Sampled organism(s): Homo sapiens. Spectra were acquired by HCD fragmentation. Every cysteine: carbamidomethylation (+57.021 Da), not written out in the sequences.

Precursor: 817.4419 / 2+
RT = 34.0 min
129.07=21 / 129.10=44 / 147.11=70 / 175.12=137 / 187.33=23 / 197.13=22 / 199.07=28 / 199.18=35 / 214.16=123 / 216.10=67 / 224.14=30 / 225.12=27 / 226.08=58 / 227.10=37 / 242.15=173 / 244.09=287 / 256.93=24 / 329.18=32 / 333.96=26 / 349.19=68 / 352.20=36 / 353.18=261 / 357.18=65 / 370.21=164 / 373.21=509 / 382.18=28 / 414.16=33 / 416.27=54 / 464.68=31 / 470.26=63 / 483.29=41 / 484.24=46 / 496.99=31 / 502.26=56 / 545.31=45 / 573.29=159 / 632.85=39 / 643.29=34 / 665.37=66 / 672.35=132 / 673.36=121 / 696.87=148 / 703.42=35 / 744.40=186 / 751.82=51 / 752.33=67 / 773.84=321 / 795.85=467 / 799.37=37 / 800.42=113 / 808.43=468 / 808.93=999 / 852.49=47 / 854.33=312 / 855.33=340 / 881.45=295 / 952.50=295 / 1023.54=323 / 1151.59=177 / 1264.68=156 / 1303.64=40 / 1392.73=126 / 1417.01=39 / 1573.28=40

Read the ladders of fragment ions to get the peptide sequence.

Precursor: m/z 817.4419; charge: 2+; neutral mass: 1632.869 Da.

y series, reading in from the C-terminus, initial value water plus a proton (19.018):
y1 175.12: +156.10 = R
y3 416.27: +241.15 = perhaps L/I + Q (order unknown)
y4 545.31: +129.04 = E
y5 673.36: +128.05 = Q
y6 744.40: +71.04 = A
y7 881.45: +137.05 = H
y8 952.50: +71.05 = A
y9 1023.54: +71.04 = A
y10 1151.59: +128.05 = Q
y11 1264.68: +113.09 = L/I
y12 1392.73: +128.05 = Q
From the final y ion to the full peptide (MH+): 241.15 = perhaps L/I + Q (order unknown)

We read the b series from the N-terminus, starting from a proton (1.007):
b2 242.15: +241.14 = perhaps L/I + Q (order unknown)
b3 370.21: +128.06 = Q
b4 483.29: +113.08 = L/I

Sequence with mass gaps: <gap 241.14>QLQAAHAQE<gap 241.15>R. L is written for L/I.

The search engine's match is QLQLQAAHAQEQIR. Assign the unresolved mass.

241.14: QL, 241.143 by calculation
241.15: QI, 241.143 by calculation
Peptide mass: 1632.870 Da (calculated).

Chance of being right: 99%
Assigned peaks: y1 = 175.12; a2 = 214.16; b2-H2O = 224.14; b2-NH3 = 225.12; b2 = 242.15; b3-H2O = 352.20; b3-NH3 = 353.18; b3 = 370.21; y3 = 416.27; b4 = 483.29; y4 = 545.31; y11^2 = 632.85; b6-NH3 = 665.37; y5 = 673.36; y12^2 = 696.87; y6 = 744.40; p-H2O^2 = 808.43; p-NH3^2 = 808.93; y7 = 881.45; y8 = 952.50; y9 = 1023.54; y10 = 1151.59; y11 = 1264.68; y12 = 1392.73